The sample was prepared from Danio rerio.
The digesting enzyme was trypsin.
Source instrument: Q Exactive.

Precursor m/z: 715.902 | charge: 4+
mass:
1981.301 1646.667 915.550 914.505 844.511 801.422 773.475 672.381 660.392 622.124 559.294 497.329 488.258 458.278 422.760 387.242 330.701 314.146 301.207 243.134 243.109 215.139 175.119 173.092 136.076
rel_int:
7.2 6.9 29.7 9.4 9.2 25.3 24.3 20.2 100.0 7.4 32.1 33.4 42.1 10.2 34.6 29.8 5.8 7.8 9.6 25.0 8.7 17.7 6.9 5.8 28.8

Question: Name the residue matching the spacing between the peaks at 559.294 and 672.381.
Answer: gap=113.087; residue=leucine or isoleucine (L/I); residue mass=113.084

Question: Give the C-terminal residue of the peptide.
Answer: R (arginine).

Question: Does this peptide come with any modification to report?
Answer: Yes, list a TMT 6/10/11-plex tag on the N-terminus.

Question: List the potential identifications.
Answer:
1) (tmt)-APVYLAAVLEYLTAEILELAGNAAR (high, 99%)

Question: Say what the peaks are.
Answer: 175.119 = y1 | 488.258 = y5 | 559.294 = y6 | 672.381 = y7 | 801.422 = y8 | 914.505 = y9 | 301.207 = b1 | 497.329 = b3 | 660.392 = b4 | 773.475 = b5 | 844.511 = b6 | 915.550 = b7 | 173.092 = internal TA | 215.139 = internal LT | 243.109 = internal AGN | 243.134 = internal LE | 314.146 = internal AGNA | 136.076 = Y immonium